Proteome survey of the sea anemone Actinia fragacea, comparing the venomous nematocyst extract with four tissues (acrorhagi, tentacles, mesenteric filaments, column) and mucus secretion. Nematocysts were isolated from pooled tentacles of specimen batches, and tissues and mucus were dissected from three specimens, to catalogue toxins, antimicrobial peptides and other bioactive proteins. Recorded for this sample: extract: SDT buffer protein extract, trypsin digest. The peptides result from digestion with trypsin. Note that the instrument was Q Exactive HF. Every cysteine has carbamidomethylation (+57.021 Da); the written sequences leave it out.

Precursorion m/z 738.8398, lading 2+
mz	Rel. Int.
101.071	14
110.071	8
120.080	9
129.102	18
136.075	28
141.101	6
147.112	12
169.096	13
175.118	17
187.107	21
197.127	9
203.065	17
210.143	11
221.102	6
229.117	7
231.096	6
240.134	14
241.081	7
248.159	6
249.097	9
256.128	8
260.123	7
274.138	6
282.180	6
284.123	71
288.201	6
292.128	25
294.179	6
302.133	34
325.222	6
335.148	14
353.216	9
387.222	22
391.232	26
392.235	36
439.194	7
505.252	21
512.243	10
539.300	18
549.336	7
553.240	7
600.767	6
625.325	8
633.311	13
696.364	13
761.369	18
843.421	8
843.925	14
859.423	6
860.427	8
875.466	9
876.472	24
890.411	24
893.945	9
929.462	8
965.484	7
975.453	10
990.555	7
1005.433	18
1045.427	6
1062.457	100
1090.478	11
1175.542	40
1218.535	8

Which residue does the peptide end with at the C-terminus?
R (arginine).

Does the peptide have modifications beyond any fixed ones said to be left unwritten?
None.

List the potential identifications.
{"DSVLGDEQQGICR": "firm"}

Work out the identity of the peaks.
ion	m/z
Q immonium	101.071
SV-H2O internal	169.096
y1	175.118
SV internal	187.107
b2	203.065
a3	274.138
b3-H2O	284.123
b3	302.133
y2	335.148
y4	505.252
y5	633.311
y6	761.369
y7	890.411
y8	1005.433
y9-NH3	1045.427
y9	1062.457
y10	1175.542

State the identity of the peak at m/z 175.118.
The ion at m/z 175.118 is y1, corresponding to the last residue (R), charge 1+.